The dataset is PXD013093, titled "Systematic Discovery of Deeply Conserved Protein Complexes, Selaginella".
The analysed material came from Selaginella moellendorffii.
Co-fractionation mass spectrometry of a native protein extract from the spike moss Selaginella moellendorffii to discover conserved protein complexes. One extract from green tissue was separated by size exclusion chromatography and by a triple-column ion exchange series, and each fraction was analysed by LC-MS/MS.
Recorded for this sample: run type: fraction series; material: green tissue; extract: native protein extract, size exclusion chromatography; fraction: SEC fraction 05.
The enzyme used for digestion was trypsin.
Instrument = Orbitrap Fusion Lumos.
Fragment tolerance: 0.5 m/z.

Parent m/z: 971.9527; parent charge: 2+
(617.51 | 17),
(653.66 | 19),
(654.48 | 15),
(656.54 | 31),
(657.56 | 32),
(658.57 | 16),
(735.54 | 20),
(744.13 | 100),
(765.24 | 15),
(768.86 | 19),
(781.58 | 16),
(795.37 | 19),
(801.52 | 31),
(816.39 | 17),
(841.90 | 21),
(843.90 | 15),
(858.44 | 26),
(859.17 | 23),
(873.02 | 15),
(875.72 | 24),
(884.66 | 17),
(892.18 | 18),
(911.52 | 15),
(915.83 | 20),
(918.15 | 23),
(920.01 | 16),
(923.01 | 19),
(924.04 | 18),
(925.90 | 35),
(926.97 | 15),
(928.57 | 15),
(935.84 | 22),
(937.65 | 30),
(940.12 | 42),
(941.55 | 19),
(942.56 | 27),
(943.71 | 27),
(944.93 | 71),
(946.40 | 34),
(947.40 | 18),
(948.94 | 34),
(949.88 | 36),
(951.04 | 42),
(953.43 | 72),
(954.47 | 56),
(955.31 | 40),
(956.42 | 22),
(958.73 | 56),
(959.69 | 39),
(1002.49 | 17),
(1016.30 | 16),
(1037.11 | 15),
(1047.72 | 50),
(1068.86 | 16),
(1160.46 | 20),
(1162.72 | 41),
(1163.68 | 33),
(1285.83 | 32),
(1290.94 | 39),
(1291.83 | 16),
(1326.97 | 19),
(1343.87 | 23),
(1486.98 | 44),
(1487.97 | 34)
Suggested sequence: LLDDPVQDGDEESAQVGR (prob. 99%)
Modified residues: none
Calculated monoisotopic mass: 1941.8916 Da
Precursor error: -0.4 ppm
Bond coverage: 9 of 17
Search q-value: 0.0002
Neutral mass: 1941.891 Da
Residues the ladder does not order: P5-V6, G9-D10, S13-R18
Assignments: 744.13 y14++, 1047.72 y10, 1486.98 y14, 1162.72 y11, 1290.94 y12, 1487.97 y14 isotope, 1163.68 y11 isotope, 801.52 y15++, 875.72 y8, 859.17 y16++, 915.83 y17++, 1326.97 b12, 653.66 b6, 617.51 y6, 781.58 b7, 1291.83 y12 isotope, 1068.86 b10